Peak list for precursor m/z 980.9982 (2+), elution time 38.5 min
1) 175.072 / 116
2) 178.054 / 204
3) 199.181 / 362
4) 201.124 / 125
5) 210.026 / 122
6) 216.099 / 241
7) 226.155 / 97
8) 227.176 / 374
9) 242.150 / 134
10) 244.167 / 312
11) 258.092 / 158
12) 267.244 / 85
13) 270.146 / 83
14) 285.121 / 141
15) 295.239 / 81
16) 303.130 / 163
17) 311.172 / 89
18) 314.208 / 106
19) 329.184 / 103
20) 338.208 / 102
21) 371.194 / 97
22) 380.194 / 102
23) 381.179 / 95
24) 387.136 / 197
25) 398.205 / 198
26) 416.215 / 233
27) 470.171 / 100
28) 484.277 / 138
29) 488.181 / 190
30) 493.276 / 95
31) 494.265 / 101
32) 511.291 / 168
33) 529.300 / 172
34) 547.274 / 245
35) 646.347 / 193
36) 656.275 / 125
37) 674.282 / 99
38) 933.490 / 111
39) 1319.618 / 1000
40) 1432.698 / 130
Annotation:
int. SS 175.072
a2 199.181
int. LS 201.124
int. SQ 216.099
y2-H2O 226.155
b2 227.176
int. QL 242.150
y2 244.167
int. PC(cam) 258.092
int. SSQ-H2O 285.121
int. SSQ 303.130
int. SQL-H2O 311.172
b3 314.208
int. SQL 329.184
int. PC(cam)E 387.136
int. LSSQ 416.215
int. PC(cam)ET 488.181
b5-H2O 511.291
b5 529.300
y5 547.274
y6 646.347
int. PC(cam)ETSV 674.282
y9 933.490
y12 1319.618
y13 1432.698
ID: LLSSQLPC(cam)ETSVVSSEPK [90%]
Modifications: carbamidomethylation on C8; Cleavages seen: 8 of 17

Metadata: Derived from Xenopus laevis. Sample conditions: material: oocyte lysate, cross-linked, size-exclusion void-volume fractions; time: stage II oocyte; treatment: control IgG immunoprecipitation. Protease: trypsin. Run on Q Exactive.